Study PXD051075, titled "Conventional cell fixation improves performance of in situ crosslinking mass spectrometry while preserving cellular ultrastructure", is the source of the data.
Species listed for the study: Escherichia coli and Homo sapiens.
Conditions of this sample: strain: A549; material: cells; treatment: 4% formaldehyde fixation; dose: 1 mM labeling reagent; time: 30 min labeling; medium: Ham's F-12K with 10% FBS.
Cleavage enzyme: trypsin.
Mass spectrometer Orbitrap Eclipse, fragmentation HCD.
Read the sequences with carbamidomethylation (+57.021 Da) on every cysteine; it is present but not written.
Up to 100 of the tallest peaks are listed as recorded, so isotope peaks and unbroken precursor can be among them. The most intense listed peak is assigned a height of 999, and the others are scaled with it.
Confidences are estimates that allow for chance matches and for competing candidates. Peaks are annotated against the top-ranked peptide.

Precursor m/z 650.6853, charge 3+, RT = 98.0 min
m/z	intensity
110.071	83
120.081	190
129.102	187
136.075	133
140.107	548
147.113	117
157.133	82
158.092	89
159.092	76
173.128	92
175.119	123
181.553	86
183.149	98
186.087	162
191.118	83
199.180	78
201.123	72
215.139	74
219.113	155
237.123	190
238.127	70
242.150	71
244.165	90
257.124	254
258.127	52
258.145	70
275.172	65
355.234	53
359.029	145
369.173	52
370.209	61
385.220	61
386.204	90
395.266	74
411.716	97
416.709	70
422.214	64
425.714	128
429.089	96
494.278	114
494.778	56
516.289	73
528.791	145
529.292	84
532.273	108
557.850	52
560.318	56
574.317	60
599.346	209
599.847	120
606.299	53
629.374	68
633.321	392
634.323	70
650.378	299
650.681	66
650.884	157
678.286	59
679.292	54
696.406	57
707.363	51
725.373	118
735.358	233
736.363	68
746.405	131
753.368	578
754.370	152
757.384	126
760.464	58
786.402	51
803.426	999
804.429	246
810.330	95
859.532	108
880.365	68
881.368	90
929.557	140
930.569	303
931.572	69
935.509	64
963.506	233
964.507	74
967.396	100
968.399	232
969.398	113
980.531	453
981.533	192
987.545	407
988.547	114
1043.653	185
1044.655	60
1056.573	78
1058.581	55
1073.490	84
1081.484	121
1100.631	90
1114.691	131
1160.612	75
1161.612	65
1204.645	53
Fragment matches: 110.07 -> imm H | 120.08 -> imm F | 129.10 -> y1-H2O | 147.11 -> y1 | 215.14 -> int IT | 242.15 -> int K[Propionyl]G | 257.12 -> int QQ | 258.13 -> int QQ isotope | 258.15 -> y2-NH3 | 275.17 -> y2 | 355.23 -> int LK[Propionyl]G | 385.22 -> y3-H2O | 386.20 -> y3-NH3 | 395.27 -> int PLK[Propionyl] | 416.71 -> b9-H2O^2+ | 422.21 -> b5 | 425.71 -> b9^2+ | 494.28 -> y8^2+ | 494.78 -> y8^2+ isotope | 532.27 -> y4 | 574.32 -> b11^2+ | 599.35 -> y10^2+ | 599.85 -> y10^2+ isotope | 606.30 -> b7 | 633.32 -> y5 | 634.32 -> y5 isotope | 725.37 -> a8 | 735.36 -> b8-H2O | 736.36 -> b8-H2O isotope | 746.41 -> y6 | 753.37 -> b8 | 754.37 -> b8 isotope | 786.40 -> y7-NH3 | 803.43 -> y7 | 804.43 -> y7 isotope | 935.51 -> a10 | 963.51 -> b10 | 964.51 -> b10 isotope | 987.55 -> y8 | 988.55 -> y8 isotope | 1100.63 -> y9 | 1204.65 -> b12
Best match: LGGHGPSFPLK[Propionyl]GITEQQK
Probability correct: 90%
Elemental formula: C88H140N24O26 | Calculated mass: 1949.0371 Da | Precursor mass error: -1.5 ppm | Share of listed intensity explained: 48% | Bond coverage: 11 of 17 | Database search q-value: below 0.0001 | Source protein: X-ray repair cross-complementing protein 5 (XRCC5, P13010) | Location: 185-202 | Residues whose order the peaks leave open: L1-G5, P6-S7, E15-Q16